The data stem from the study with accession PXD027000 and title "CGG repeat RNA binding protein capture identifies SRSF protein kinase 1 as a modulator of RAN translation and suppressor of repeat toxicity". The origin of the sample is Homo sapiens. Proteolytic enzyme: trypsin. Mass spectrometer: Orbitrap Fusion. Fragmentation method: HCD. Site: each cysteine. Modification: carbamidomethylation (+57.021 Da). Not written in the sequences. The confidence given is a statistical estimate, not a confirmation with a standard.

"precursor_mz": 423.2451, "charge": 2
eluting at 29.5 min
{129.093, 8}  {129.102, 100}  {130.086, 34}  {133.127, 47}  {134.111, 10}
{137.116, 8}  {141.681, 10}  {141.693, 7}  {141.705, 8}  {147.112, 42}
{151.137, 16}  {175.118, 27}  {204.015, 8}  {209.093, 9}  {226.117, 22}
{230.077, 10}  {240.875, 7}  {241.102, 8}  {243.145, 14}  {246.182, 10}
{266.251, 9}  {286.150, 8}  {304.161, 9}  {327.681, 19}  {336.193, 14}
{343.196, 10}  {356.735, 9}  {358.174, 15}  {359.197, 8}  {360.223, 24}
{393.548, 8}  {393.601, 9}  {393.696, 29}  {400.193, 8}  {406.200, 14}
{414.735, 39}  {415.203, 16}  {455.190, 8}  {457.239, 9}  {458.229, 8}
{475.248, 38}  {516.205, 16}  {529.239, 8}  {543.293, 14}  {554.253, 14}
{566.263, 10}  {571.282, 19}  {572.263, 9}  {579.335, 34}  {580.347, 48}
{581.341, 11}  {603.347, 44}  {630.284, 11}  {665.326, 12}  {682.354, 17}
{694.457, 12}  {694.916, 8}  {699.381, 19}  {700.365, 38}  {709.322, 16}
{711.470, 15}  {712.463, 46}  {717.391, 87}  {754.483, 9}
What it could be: {"KNKDNVK": "99%"}
Monoisotopic mass: 844.4767 Da
Precursor error: -1.2 ppm
Share of listed intensity explained: 47%
Cleavages seen: 6 of 6
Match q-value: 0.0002
Source protein: Large ribosomal subunit protein eL38 (RPL38, P63173)
Location: 27-33
Organism: Homo sapiens
Neutral mass: 844.476 Da
Peak identities:
y1-H2O 129.102
y6 717.391
y5 603.347
y1 147.112
precursor-NH3++ 414.735
y6-NH3 700.365
y4 475.248
y1-NH3 130.086
y3 360.223
b2-NH3 226.117
b6 699.381
b6-NH3 682.354
internal NKD 358.174
b2 243.145
y3-NH3 343.196
y2 246.182
y4-H2O 457.239
y4-NH3 458.229
y6++ 359.197